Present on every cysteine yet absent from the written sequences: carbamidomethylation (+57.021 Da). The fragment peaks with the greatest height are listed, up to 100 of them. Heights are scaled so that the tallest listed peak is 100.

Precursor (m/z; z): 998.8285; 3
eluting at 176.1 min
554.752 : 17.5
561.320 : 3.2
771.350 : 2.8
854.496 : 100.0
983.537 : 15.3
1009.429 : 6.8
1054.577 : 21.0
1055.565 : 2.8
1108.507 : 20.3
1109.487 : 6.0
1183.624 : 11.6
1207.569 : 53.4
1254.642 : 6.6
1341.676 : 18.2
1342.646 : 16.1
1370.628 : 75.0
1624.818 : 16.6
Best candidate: EFGRDQFEVVYPSVSAEAEPPVTVVDK
Confidence in the match: highly likely, 90%
Molecular formula: C135H204N32O45; Calculated mass: 2993.4658 Da; Precursor mass error: -0.7 ppm; Cleavages seen: 11 of 26; Species: Pseudomonas putida
Marked peaks: b9++ at 554.752, y5 at 561.320, y8 at 854.496, y9 at 983.537, b8 at 1009.429, y10 at 1054.577, b9 at 1108.507, y11 at 1183.624, b10 at 1207.569, y12 at 1254.642, y13 at 1341.676, b11 at 1370.628, y16 at 1624.818

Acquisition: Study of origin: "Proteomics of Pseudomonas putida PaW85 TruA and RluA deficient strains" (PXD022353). Taxon: Pseudomonas putida KT2440. Sample conditions: strain: PaW85 (KT2440 isogenic); material: whole cells; genotype: rluA deletion; medium: M9 glucose + casamino acids; time: mid-log phase. The protein sample was treated with trypsin for digestion. The data come from LTQ Orbitrap XL.